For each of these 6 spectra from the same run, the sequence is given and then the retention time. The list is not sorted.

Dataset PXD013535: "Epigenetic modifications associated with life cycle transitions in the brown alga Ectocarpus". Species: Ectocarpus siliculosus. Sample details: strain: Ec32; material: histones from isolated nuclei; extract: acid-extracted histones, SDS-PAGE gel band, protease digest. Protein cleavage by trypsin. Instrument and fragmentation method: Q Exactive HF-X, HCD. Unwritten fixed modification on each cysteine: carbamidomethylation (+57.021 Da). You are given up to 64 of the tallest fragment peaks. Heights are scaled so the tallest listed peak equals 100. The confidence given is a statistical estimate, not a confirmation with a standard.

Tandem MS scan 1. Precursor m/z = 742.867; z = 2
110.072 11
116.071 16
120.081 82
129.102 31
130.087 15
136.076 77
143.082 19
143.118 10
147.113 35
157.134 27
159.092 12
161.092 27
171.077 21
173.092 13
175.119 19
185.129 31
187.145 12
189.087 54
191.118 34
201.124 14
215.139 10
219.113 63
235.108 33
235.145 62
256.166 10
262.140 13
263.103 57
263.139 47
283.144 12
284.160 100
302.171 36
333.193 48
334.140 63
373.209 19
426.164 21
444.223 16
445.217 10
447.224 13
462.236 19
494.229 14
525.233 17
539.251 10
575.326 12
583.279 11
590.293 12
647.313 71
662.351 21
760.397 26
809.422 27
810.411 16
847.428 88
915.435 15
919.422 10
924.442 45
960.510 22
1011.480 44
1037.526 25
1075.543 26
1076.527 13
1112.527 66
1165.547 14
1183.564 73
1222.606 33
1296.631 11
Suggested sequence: STIATSDFSLEWK
Probability: 99%
What each peak is:
y_1	147.113
y_2	333.193
y_3	462.236
y_4	575.326
y_5	662.351
y_6	809.422
y_7	924.442
y_8	1011.480
y_9	1112.527
y_10	1183.564
b_2	189.087
b_3	302.171
b_4	373.209
y_1-H2O	129.102
y_1-NH3	130.087
y_3-H2O	444.223
y_10-H2O	1165.547
y_10-H2O++	583.279
b_2-H2O	171.077
b_3-H2O	284.160
a_2	161.092
int. IA-CO	157.134
int. AT	173.092
int. IA	185.129
int. TI-CO	187.145
int. SL	201.124
int. TI	215.139
int. FS	235.108
int. DF	263.103
imm. F	120.081
imm. W	159.092
Recorded at 71.4 min

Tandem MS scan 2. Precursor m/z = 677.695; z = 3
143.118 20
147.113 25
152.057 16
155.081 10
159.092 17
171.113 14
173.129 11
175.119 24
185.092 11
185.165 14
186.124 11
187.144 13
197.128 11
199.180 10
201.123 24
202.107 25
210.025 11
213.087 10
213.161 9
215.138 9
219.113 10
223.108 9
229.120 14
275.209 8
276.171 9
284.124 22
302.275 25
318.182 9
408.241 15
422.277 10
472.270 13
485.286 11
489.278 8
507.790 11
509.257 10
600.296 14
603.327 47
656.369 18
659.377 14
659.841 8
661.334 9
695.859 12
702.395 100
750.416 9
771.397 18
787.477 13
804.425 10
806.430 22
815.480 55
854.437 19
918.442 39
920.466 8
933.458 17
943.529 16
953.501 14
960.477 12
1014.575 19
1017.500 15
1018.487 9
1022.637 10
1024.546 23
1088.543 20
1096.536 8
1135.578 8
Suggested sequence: IRFADVIQAVM(+15.99)DYAFKK
Probability: 99%
What each peak is:
y_1	147.113
y_2	275.209
y_3	422.277
y_5	656.369
y_6	771.397
y_7	918.442
y_8	1017.500
y_8++	509.257
y_9	1088.543
b_5	603.327
b_6	702.395
b_7	815.480
b_7++	408.241
b_8	943.529
b_8++	472.270
b_9	1014.575
b_9++	507.790
y_7-CH4SO	854.437
y_9-CH4SO	1024.546
y_10-NH3++	600.296
a_7	787.477
int. AV-CO	143.118
int. AV	171.113
int. VI-CO	185.165
int. VI	213.161
int. FA	219.113
int. FK	276.171
Recorded at 88.6 min

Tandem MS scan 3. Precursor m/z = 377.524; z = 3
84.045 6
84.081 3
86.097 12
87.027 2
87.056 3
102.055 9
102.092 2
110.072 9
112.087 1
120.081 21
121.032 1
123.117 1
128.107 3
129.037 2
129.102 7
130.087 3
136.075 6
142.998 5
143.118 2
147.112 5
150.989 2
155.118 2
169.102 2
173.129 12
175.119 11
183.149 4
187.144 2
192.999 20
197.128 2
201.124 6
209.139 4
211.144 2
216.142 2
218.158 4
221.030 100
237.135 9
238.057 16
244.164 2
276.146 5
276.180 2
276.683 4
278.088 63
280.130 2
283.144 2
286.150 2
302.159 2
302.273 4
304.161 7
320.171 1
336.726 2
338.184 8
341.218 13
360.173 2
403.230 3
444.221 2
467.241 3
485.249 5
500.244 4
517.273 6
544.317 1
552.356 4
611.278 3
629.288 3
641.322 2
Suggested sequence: HVTFENVER
Probability: 99%
What each peak is:
y_1	175.119
y_2	304.161
y_3	403.230
y_4	517.273
b_2	237.135
b_3	338.184
b_4	485.249
y_2-H2O	286.150
y_4-NH3	500.244
y_5-NH3	629.288
b_3-H2O	320.171
b_4-H2O	467.241
a_2	209.139
imm. E-H2O	84.045
imm. N	87.056
imm. E	102.055
imm. H	110.072
imm. R-NH3	112.087
imm. F	120.081
Recorded at 29.2 min

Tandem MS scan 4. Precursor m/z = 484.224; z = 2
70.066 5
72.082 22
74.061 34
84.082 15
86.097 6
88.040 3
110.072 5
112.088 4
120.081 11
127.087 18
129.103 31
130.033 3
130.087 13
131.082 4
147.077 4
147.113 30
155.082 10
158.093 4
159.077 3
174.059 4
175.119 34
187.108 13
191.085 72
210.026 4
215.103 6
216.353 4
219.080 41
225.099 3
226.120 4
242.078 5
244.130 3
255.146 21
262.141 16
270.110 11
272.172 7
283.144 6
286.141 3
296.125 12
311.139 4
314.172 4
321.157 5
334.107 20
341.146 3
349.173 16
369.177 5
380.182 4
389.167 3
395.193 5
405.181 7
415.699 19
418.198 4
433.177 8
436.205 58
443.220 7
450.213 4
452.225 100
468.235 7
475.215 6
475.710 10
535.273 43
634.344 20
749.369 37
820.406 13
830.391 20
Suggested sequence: M(+15.99)ADVVSSDK
Probability: 99%
What each peak is:
y_1	147.113
y_2	262.141
y_3	349.173
y_4	436.205
y_5	535.273
y_6	634.344
y_7	749.369
y_8	820.406
b_2	219.080
b_3	334.107
b_4	433.177
y_1-H2O	129.103
y_1-NH3	130.087
y_2-H2O	244.130
y_4-H2O	418.198
b_2-CH4SO	155.082
b_3-CH4SO	270.110
b_4-CH4SO	369.177
a_2	191.085
a_4	405.181
precursor-CH4SO++	452.225
precursor-H2O++	475.215
precursor-NH3++	475.710
int. VS	187.108
int. DV	215.103
int. ADV	286.141
int. DVV	314.172
int. VSSD	389.167
imm. V	72.082
imm. K-NH3	84.082
imm. D	88.040
Recorded at 20.8 min

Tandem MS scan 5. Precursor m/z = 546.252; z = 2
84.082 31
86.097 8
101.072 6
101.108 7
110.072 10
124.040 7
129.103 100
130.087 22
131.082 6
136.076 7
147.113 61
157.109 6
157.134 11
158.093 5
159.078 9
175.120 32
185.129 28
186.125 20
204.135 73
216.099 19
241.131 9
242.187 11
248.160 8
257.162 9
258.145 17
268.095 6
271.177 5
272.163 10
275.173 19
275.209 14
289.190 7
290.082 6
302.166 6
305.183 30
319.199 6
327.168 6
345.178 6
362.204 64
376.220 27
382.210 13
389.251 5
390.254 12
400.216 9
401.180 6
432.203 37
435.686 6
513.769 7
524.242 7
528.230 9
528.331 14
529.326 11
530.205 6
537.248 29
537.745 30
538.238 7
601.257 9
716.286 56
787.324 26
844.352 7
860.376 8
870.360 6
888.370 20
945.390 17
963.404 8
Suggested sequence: RDEAEDATGK
Probability: 99%
What each peak is:
y_1	147.113
y_2	204.135
y_3	305.183
y_4	376.220
b_3	401.180
b_5	601.257
b_6	716.286
b_7	787.324
b_8	888.370
b_9	945.390
y_1-H2O	129.103
y_1-NH3	130.087
y_2-H2O	186.125
b_8-H2O	870.360
b_8-H2O++	435.686
a_8	860.376
precursor-H2O++	537.248
precursor-NH3++	537.745
imm. K-NH3	84.082
imm. K	101.108
Recorded at 15.9 min

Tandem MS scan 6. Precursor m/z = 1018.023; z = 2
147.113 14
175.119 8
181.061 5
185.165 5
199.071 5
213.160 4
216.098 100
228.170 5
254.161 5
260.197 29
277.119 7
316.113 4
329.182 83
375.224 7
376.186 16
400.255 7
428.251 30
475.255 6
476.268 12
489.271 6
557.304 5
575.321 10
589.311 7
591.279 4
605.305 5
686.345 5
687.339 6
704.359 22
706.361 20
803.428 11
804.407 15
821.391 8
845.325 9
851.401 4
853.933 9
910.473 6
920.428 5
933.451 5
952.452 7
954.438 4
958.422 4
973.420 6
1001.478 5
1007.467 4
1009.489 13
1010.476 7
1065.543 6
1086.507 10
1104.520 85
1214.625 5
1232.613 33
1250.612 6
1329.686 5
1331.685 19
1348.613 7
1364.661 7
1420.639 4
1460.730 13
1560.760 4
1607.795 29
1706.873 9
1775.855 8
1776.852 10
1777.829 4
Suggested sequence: SQIVFEVKPWDTETDLK
Probability: 99%
What each peak is:
y_1	147.113
y_2	260.197
y_3	375.224
y_4	476.268
y_6	706.361
y_7	821.391
y_8	1007.467
y_9	1104.520
y_10	1232.613
y_11	1331.685
y_12	1460.730
y_13	1607.795
y_13++	804.407
y_14	1706.873
y_14++	853.933
y_15++	910.473
b_2	216.098
b_3	329.182
b_4	428.251
b_5	575.321
b_6	704.359
b_7	803.428
b_11	1329.686
b_15	1775.855
y_9-H2O	1086.507
b_2-NH3	199.071
b_5-H2O	557.304
b_6-H2O	686.345
b_6-NH3	687.339
a_4	400.255
int. IV-CO	185.165
int. IV	213.160
int. VK	228.170
int. FE	277.119
int. VFE	376.186
int. VFEV	475.255
int. IVFE	489.271
b_15 isotope	1776.852
Recorded at 70.2 min